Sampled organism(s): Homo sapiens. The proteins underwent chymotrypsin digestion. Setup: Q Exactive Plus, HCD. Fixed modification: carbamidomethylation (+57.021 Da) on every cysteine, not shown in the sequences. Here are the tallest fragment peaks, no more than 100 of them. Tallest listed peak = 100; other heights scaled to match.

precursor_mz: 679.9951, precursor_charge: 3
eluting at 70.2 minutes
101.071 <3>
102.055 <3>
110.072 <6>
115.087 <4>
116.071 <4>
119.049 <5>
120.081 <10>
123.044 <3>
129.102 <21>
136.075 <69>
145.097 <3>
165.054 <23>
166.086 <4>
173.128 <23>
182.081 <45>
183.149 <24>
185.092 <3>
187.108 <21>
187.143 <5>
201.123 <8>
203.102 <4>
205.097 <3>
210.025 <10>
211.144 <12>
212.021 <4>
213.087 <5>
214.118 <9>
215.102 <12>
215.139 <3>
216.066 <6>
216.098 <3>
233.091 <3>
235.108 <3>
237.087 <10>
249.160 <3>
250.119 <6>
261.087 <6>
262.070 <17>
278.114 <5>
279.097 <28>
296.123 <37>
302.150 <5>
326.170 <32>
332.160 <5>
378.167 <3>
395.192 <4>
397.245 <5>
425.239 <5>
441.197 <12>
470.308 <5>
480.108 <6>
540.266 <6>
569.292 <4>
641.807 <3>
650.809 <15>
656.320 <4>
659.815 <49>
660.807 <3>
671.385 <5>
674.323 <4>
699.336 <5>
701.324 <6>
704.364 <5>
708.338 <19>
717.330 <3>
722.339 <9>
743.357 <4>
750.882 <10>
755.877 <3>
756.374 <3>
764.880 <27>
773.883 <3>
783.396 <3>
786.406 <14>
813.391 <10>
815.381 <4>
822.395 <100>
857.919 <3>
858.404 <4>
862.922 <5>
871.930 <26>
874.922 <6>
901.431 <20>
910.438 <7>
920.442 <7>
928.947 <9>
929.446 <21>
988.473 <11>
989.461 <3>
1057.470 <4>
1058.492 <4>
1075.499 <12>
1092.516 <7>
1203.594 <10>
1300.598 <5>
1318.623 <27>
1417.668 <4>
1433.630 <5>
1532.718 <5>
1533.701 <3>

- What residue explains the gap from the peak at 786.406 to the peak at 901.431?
  A difference of 115.025 is observed; it matches aspartate (D), residue mass 115.027.

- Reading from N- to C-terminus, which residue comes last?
  Tyrosine [Y].

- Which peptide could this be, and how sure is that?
  SLLRGGSDDSSKDPIDVNY
ID confidence: 99%

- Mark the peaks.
  822.395 [b16^2+]; 136.075 [immonium Y]; 659.815 [b13^2+]; 182.081 [y1]; 296.123 [y2]; 326.170 [int(DPI)]; 279.097 [y2-NH3]; 1318.623 [b13]; 764.880 [b15^2+]; 871.930 [b17^2+]; 183.149 [int(PI-CO)]; 173.128 [a2]; 187.108 [int(DV-CO)]; 901.431 [b9]; 708.338 [b14^2+]; 650.809 [b13-H2O^2+]; 786.406 [b8]; 1075.499 [b11]; 215.102 [int(DV)]; 441.197 [int(DPID)]; 211.144 [int(PI)]; 988.473 [b10]; 1203.594 [b12]; 813.391 [b16-H2O^2+]; 928.947 [b18^2+]; 214.118 [int(VN)]; 201.123 [b2]; 920.442 [b18-NH3^2+]; 862.922 [b17-H2O^2+]; 213.087 [int(DP)]; 671.385 [b7]; 470.308 [b4]; 278.114 [y2-H2O]; 425.239 [int(PIDV)]; 699.336 [b14-H2O^2+]; 674.323 [precursor-NH3^3+]; 395.192 [y3]; 756.374 [b15-NH3^2+]; 185.092 [int(DP-CO)]; 378.167 [y3-NH3]; 755.877 [b15-H2O^2+]

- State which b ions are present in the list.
  b2, b4, b7, b8, b9, b10, b11, b12, b13, b14, b15, b16, b17 and b18.

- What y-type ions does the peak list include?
  y1, y2 and y3.

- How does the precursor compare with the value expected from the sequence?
  The m/z calculates to 679.9956, so the error is -0.8 ppm.